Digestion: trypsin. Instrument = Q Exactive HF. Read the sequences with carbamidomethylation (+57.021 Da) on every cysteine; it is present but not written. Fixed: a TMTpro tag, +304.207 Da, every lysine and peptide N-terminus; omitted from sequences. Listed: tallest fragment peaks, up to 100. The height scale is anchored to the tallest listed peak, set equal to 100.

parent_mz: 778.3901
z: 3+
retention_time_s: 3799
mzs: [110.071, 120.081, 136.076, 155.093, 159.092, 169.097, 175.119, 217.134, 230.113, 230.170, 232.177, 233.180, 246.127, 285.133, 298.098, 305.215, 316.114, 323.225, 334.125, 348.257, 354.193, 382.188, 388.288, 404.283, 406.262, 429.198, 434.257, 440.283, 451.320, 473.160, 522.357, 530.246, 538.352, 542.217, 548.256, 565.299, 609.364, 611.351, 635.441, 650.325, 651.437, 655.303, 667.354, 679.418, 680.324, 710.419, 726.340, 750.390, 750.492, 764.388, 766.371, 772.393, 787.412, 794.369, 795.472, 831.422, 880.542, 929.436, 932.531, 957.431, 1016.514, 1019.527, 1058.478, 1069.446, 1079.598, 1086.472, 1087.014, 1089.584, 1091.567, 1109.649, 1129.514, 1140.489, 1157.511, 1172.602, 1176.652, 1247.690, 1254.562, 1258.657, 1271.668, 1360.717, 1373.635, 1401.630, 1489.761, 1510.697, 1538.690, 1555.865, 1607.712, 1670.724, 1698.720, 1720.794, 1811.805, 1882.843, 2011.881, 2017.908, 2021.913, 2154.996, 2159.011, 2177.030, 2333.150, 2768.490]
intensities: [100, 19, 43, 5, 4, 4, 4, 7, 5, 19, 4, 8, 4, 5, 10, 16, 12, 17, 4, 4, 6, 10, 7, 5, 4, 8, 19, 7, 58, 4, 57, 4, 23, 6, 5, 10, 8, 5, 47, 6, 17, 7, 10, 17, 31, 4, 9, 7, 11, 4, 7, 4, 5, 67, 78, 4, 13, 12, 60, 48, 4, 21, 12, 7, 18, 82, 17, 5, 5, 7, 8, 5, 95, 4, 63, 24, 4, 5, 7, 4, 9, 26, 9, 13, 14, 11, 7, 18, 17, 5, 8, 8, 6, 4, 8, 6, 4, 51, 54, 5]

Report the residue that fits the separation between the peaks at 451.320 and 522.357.
Gap: 71.037 | Match: alanine (A) | Residue mass: 71.037

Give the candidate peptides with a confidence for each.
{"EMDNYEAPFHCLAK": 0.99}

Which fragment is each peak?
y1+ +K (451.320); y2+ +A (522.357); y3+ +L (635.441); y4+ +C (795.472); y5+ +H (932.531); y6+ +F (1079.598); y7+ +P (1176.652); y8+ +A (1247.690); b1+ +E (434.257); b2+ +M (565.299); b3+ +D (680.324); b4+ +N (794.369); b5+ +Y (957.431); b6+ +E (1086.472); b7+ +A (1157.511); b8+ +P (1254.562); b9+ +F (1401.630); b10+ +H (1538.690); b11+ +C (1698.720); b12+ +L (1811.805); b13+ +A (1882.843); b6-NH3+ (1069.446); b7-NH3+ (1140.489); a1+ (406.262); a4+ (766.371); a5+ (929.436); a6+ (1058.478); a7+ (1129.514); a9+ (1373.635); a10+ (1510.697); a11+ (1670.724); prec-H2O+++ (772.393); prec+ (2333.150); internal-AP (169.097); internal-FH (285.133); internal-HC (298.098); internal-PFH (382.188); internal-PFHC (542.217); internal-PFHCL (655.303); internal-PFHCLA (726.340); Imm-H (110.071); Imm-F (120.081); Imm-Y (136.076); whole tag (305.215)

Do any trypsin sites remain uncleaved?
It has none.

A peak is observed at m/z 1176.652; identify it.
At m/z 1176.652 the ion is y7+, which denotes the last 7 residues (PFHCLAK), charge 1+.